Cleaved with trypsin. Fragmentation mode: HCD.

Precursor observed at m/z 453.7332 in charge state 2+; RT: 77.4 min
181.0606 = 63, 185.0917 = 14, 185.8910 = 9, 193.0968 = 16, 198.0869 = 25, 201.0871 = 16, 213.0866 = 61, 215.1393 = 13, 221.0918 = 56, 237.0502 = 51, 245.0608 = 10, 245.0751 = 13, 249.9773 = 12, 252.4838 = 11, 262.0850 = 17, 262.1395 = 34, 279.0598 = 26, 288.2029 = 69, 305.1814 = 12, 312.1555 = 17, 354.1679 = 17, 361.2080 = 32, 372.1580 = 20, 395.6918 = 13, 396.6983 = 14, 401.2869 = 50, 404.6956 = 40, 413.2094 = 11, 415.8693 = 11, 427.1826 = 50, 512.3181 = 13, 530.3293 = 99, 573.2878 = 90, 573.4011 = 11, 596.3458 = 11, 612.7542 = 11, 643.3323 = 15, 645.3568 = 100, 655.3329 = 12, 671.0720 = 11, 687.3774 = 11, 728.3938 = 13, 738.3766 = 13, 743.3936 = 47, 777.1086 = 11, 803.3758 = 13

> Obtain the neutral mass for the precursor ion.
905.452 Da, which is the difference m/z − 1.00728 multiplied by 2.

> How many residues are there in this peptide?
Peptide length = 8 residues.

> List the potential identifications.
{"YGLPDVDK": "99%"}

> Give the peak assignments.
  193.0968 a2
  221.0918 b2
  262.1395 y2
  312.1555 int. PDV
  361.2080 y3
  427.1826 int. PDVD
  573.2878 y5
  743.3936 y7

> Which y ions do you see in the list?
y2, y3, y5 and y7.

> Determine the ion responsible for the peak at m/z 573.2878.
m/z 573.2878 is identified as y5, representing the last 5 residues (PDVDK), charge 1+.

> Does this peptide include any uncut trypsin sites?
None were missed.

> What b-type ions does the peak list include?
b2.